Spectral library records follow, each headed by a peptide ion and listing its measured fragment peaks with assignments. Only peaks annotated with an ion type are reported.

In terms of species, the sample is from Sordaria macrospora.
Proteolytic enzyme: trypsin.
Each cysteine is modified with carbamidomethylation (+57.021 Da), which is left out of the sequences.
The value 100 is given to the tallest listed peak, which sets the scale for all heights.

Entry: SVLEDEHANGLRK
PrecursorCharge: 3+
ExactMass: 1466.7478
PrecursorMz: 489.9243
mz: [110.072, 129.103, 159.113, 187.108, 209.104, 215.139, 243.134, 245.078, 249.099, 267.109, 300.191, 303.214, 358.160, 382.136, 398.233, 473.320, 511.181, 511.264, 520.269, 570.337, 587.364, 632.821, 658.400, 778.425, 795.459, 924.505, 1039.522, 1150.559, 1168.564, 1281.654]
y: [6, 3, 95, 24, 1, 8, 5, 2, 2, 2, 1, 2, 4, 2, 11, 4, 1, 1, 17, 2, 12, 4, 25, 1, 12, 15, 8, 21, 35, 100]
label: ["immonium H", "y1-H2O", "a2", "b2", "internal-HA", "internal-LE-CO", "internal-LE", "internal-ED", "internal-EH-H2O", "internal-EH", "b3", "y2", "internal-LED", "internal-DEH", "y7²⁺", "y4", "internal-EDEH", "y9-H2O²⁺", "y9²⁺", "y5-NH3", "y5", "y11-NH3²⁺", "y6", "y7-NH3", "y7", "y8", "y9", "y10-H2O", "y10", "y11"]
Match confidence: 99%